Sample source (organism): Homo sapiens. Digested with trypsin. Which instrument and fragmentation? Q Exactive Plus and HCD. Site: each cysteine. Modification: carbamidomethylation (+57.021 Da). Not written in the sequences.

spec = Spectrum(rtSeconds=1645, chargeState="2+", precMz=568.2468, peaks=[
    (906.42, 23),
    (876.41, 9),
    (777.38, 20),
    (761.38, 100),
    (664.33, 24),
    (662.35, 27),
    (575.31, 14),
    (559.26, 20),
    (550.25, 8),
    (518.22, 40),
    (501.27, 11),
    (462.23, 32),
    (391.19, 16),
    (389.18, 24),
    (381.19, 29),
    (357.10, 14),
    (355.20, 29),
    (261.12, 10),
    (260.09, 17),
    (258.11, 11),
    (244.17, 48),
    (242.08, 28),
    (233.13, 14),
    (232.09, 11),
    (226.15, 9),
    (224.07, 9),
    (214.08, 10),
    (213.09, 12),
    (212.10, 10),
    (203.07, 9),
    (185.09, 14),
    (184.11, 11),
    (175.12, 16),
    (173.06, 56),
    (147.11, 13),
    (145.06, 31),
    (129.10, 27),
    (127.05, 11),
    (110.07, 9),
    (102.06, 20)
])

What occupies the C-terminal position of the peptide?
Lysine, symbol K.

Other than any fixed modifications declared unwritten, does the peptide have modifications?
The answer is no.

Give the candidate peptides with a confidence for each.
DGSDPYQEPK
Assignment confidence: almost certain, 99%

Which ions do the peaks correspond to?
mz,ion
102.06,immonium E
129.10,y1-18
145.06,a2
147.11,y1
173.06,b2
185.09,DP-28 internal
203.07,SD internal
213.09,DP internal
226.15,y2-18
232.09,a3
233.13,PY-28 internal
242.08,b3-18
244.17,y2
258.11,QE internal
260.09,b3
261.12,PY internal
355.20,y3-18
357.10,b4-18
381.19,y6^2
389.18,PYQ internal
501.27,y4
518.22,PYQE internal
664.33,y5
761.38,y6
876.41,y7

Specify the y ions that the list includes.
y1, y2, y4, y5, y6 and y7.

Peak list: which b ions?
b2 and b3.

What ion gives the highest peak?
For m/z 761.38, the assignment is y6: the last 6 residues (PYQEPK), charge 1+.